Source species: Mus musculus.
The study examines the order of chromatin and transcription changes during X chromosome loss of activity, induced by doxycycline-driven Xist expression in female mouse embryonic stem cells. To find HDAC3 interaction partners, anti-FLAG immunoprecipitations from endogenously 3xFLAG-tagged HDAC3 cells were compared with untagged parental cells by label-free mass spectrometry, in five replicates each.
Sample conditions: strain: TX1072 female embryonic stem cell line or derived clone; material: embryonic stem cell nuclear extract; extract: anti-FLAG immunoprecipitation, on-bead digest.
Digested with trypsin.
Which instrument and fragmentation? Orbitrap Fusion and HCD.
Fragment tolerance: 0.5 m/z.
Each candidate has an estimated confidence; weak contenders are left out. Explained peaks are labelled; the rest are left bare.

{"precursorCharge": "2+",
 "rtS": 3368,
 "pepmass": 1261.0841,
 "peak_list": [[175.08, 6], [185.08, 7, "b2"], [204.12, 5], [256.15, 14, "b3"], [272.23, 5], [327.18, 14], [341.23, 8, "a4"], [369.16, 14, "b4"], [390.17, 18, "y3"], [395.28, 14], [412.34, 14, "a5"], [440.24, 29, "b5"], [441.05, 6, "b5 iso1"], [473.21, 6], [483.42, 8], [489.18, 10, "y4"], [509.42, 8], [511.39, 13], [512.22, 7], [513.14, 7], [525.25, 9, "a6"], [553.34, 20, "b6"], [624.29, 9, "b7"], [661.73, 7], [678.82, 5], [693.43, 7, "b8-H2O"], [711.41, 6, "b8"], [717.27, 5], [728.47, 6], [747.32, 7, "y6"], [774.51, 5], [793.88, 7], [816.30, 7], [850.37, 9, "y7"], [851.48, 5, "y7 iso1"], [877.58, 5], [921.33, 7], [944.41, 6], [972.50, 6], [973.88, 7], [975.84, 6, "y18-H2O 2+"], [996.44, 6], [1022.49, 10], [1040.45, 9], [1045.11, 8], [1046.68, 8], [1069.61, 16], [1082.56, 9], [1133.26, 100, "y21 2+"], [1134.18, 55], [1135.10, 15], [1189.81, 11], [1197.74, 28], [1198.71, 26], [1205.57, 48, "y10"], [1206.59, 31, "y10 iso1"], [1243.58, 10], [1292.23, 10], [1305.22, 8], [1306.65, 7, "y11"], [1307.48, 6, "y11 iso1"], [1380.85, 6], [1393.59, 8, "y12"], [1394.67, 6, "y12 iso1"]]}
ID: LAALALASSENSSTPEECEEVNEK
Confidence: confident
Lower-ranked matches: none in contention
PTMs: none | Elemental formula: C103H169N27O44S | Calculated monoisotopic mass: 2520.1537 Da | Matched intensity: 50% | Cleavages seen: 14 of 23 | Protein: Nucleolar protein 56 (Nop56, Q9D6Z1) | Location: 454-477 | Measured neutral mass: 2520.154 Da | Residues the ladder does not order: L1-A2, S9-S12, P15-E17, N22-K24